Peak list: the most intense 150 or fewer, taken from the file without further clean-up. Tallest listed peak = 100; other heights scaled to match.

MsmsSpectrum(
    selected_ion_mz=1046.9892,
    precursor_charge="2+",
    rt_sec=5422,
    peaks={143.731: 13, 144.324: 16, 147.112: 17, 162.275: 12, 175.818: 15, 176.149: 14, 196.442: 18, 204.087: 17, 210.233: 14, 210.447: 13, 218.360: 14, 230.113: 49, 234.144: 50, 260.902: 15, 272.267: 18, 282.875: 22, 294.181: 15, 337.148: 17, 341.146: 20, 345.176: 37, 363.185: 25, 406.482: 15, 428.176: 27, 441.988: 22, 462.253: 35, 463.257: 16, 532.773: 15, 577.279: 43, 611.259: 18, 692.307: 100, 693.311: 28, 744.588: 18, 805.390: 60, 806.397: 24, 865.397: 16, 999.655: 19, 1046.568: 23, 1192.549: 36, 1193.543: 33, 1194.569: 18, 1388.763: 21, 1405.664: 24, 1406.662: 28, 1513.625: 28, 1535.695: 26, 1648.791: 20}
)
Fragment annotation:
147.11 → y1
230.11 → b2
234.14 → y2
345.18 → y3-H2O
363.19 → y3
428.18 → b4-H2O
462.25 → y4
463.26 → y4 M+1
577.28 → y5
692.31 → y6
693.31 → y6 M+1
805.39 → y7
806.40 → y7 M+1
1192.55 → y10
1193.54 → y10 M+1
1405.66 → y12
1406.66 → y12 M+1
First choice: TQSELENVNC(cam)ILN(deam)DVESK (prob. 99%)
Mods: carbamidomethylation on C10 and deamidation on N13 | Monoisotopic mass: 2091.9630 Da | Precursor mass error: +0.4 ppm | Explained intensity: 55% | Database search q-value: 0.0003 | Protein: Myosin-9 (MYH9, A0A671YF00) | Position in protein: 1290-1307 | Protein's organism: Sparus aurata | Precursor neutral mass: 2091.964 Da | Residues whose order the peaks leave open: T1-Q2, S3-E6, N7-V8, N9-I11

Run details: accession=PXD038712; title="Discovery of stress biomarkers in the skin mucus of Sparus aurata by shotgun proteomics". The analysed material came from Sparus aurata. Sample conditions: material: skin mucus; treatment: hypoxia. Proteins were digested with trypsin. Acquisition instrument: Q Exactive.